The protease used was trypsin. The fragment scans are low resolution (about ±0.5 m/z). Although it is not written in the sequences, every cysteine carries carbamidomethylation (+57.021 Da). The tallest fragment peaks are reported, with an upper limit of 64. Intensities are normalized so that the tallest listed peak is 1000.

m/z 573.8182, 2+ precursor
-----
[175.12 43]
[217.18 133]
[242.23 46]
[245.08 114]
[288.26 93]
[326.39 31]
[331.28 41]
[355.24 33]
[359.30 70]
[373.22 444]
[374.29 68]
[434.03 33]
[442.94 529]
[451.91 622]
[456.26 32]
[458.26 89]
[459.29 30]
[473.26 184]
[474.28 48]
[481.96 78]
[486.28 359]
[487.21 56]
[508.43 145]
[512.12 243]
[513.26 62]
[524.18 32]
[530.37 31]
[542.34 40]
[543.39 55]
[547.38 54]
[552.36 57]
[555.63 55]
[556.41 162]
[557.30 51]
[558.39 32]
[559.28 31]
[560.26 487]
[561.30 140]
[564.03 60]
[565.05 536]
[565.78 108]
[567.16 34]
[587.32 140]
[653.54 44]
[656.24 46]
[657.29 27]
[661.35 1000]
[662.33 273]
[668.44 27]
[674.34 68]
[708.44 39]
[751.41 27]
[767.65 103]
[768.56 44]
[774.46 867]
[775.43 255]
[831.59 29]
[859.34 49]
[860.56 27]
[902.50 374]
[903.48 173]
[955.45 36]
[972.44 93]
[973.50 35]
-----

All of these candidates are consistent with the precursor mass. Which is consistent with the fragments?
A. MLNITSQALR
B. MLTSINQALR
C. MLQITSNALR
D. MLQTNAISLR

C, namely MLQITSNALR. Count of matched b and y ions: 10 for A, 10 for B, 18 for C and 12 for D.

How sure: very strong
Interpreted peaks:
y(1): 175.12
a(2): 217.18
b(2): 245.08
y(2): 288.26
y(6)²⁺: 331.28
b(3)-H2O: 355.24
y(3): 359.30
b(3): 373.22
b(3)+i: 374.29
y(8)-H2O²⁺: 442.94
y(8)²⁺: 451.91
y(4)-NH3: 456.26
a(4): 458.26
y(4): 473.26
y(4)+i: 474.28
b(4): 486.28
b(4)+i: 487.21
y(9)²⁺: 508.43
y(5)-H2O: 542.34
y(5): 560.26
y(5)+i: 561.30
p-H2O²⁺: 565.05
p-NH3²⁺: 565.78
b(5): 587.32
b(6)-H2O: 656.24
y(6): 661.35
y(6)+i: 662.33
b(6): 674.34
y(7): 774.46
y(7)+i: 775.43
b(8): 859.34
y(8): 902.50
y(8)+i: 903.48
b(9)-NH3: 955.45
b(9): 972.44
b(9)+i: 973.50